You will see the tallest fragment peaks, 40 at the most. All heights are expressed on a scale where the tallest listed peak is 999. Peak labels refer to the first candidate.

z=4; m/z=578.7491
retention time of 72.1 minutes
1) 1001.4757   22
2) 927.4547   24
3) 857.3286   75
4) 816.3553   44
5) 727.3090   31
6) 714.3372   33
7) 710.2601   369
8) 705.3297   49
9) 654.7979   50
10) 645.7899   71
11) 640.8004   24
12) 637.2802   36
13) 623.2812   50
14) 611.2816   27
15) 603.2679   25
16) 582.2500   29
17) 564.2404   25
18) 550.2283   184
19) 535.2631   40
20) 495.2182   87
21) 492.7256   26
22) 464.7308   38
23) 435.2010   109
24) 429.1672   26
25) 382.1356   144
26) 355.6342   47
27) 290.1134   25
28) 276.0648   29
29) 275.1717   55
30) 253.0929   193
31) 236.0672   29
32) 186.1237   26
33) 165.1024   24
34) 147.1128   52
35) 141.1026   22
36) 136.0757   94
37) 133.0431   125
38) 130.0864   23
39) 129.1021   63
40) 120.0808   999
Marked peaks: y1 (147.1128), y3 (275.1717), y4 (435.2010), y5 (550.2283), y6 (710.2601), y6++ (355.6342), y7 (857.3286), y7++ (429.1672), b2 (253.0929), b3 (382.1356), b4 (495.2182), b5 (582.2500), b7 (816.3553), b8 (1001.4757), b10++ (611.2816), b11++ (654.7979), y1-H2O (129.1021), y1-NH3 (130.0864), b5-H2O (564.2404), b6-H2O (727.3090), b8-NH3++ (492.7256), b11-H2O++ (645.7899), int C[+57.0215]D (276.0648), imm F (120.0808), imm C(cam) (133.0431), imm Y (136.0757)
Top hit: DHEISYAK[+57.0215]YGSFFC[+57.0215]DC[+57.0215]GAK (90%)
Modified residues: carbamidomethylation on K8, carbamidomethylation on C14 and carbamidomethylation on C16
Formula: C101H142N26O33S2
Theoretical neutral mass: 2310.9674 Da
Intensity explained: 87%
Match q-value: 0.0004
Neutral mass: 2310.967 Da
Order taken from the database: D1-H2, Y6-A7, Y9-G10, G17-A18

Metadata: Enzyme: trypsin. Instrument = Orbitrap Exploris 480; fragmentation = HCD.